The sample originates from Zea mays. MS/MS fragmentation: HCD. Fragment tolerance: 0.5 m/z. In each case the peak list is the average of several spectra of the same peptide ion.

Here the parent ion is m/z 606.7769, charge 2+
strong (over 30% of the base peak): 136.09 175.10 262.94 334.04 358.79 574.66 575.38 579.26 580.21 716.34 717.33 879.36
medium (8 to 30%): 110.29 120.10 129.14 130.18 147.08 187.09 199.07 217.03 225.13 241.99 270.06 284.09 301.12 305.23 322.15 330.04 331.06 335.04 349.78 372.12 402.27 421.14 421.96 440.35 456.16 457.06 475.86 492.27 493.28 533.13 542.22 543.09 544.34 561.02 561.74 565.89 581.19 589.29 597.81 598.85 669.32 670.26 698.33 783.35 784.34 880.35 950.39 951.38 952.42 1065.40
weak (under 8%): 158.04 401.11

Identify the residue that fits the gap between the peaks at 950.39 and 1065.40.
gap=115.01; residue=aspartate (D); residue mass=115.03

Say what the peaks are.
m/z 175.10: y1 +R
m/z 322.15: y2 +F
m/z 421.14: y3 +V
m/z 492.27: y4 +A
m/z 579.26: y5 +S
m/z 716.34: y6 +H
m/z 358.79: y6²⁺
m/z 879.36: y7 +Y
m/z 440.35: y7²⁺
m/z 950.39: y8 +A
m/z 475.86: y8²⁺
m/z 1065.40: y9 +D
m/z 262.94: b2 +M[Oxidation]D
m/z 334.04: b3 +A
m/z 158.04: y1-NH3
m/z 698.33: y6-H2O
m/z 597.81: parent-H2O²⁺
m/z 120.10: immonium F
m/z 136.09: immonium Y
m/z 493.28: y4+i
m/z 580.21: y5+i
m/z 717.33: y6+i
m/z 880.35: y7+i

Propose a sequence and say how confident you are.
M[Oxidation]DAYHSAVFR [firm]

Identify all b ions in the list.
b2 and b3.